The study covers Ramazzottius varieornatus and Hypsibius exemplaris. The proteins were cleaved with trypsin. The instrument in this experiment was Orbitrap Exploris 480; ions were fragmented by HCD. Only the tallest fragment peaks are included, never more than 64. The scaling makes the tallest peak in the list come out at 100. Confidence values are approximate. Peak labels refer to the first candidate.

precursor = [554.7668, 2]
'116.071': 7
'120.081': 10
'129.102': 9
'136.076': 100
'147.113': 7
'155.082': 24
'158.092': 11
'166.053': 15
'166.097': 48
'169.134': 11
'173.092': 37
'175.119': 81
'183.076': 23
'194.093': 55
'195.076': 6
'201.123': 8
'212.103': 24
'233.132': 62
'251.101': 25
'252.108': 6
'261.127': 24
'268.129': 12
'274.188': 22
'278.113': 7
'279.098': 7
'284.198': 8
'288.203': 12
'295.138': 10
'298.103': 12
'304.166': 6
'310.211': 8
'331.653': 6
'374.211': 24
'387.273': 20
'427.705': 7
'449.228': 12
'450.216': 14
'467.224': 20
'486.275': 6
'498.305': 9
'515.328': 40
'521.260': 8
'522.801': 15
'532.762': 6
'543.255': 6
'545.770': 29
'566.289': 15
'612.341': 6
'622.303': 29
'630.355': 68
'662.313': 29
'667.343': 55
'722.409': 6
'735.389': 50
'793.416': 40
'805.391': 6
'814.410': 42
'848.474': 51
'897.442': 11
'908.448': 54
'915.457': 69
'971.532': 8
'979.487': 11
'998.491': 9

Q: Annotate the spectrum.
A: 175.119 y1, 274.188 y2, 387.273 y3, 515.328 y4, 630.355 y5, 793.416 y6, 908.448 y7, 979.487 y8, 158.092 y1-NH3, 498.305 y4-NH3, 612.341 y5-H2O, 183.076 b2-H2O, 298.103 b3-H2O, 173.092 a2, 545.770 prec-H2O 2+, 136.076 imm. Y

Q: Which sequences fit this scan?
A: EADYDQIVR
Reliability: firm

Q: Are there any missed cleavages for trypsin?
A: Missed cleavages: none.